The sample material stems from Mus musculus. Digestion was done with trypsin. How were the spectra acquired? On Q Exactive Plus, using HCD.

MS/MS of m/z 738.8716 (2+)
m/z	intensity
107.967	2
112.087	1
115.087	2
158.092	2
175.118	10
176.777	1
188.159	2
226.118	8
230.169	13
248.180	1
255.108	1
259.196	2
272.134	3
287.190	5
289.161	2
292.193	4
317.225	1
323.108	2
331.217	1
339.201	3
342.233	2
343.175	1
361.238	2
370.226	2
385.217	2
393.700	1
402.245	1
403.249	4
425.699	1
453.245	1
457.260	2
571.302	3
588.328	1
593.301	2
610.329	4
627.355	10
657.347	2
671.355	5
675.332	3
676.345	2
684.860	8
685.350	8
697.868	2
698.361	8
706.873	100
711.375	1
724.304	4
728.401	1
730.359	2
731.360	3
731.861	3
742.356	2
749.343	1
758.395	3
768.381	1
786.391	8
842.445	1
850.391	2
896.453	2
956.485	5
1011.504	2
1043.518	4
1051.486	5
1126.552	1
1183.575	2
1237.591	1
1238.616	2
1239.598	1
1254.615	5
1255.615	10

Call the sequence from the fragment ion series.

Precursor (2+) at m/z 738.8716: neutral mass 1475.729 Da.

Stepping through the y ions from the C-terminus, beginning from water plus a proton (19.018):
y1 175.118: +156.100 = R
y2 289.161: +114.043 = N
y3 402.245: +113.084 = L/I
y5 627.355: +225.110 = possibly P + Q
y6 728.401: +101.046 = T
y7 842.445: +114.044 = N
y8 956.485: +114.040 = N
y9 1043.518: +87.033 = S
What is left from the last y ion to MH+: 433.22 = possibly G + M(+15.99), after taking off the terminal +229.16

b series | from N-terminus | start H+ (1.007):
b1 287.190: +286.183 = G with the terminal +229.16
b? 749.343: +462.153 = a gap, left open
b? 850.391: +101.048 = T

b 287.190 plus y 1043.518 differs from the neutral mass plus two protons by 147.04 = M(+15.99)

So far the sequence reads (+229.16)-GM(+15.99)SNNT<gap 225.110>LNR, with masses in place of the unread parts. L stands for leucine or isoleucine, which have the same mass.

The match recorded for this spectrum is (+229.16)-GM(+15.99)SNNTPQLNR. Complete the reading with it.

PQ weighs 225.111, for the gap of 225.110.
The whole peptide comes to 1475.735 Da, against 1475.729 measured.

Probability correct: 99%
Assignments:
ion	m/z
imm R-NH3	112.09
y1-NH3	158.09
y1	175.12
tag ion	230.17
a1	259.20
y2-NH3	272.13
b1	287.19
y2	289.16
b2-CH4SO	370.23
y3-NH3	385.22
y3	402.25
b3-CH4SO	457.26
b4-CH4SO	571.30
y5-NH3	610.33
y5	627.36
parent-CH4SO^2	706.87
y6-NH3	711.38
y6	728.40
parent-NH3^2	730.36
b5	749.34
b6-CH4SO	786.39
y7	842.45
b6	850.39
y8	956.49
b8-CH4SO	1011.50
y9	1043.52
y10-CH4SO	1126.55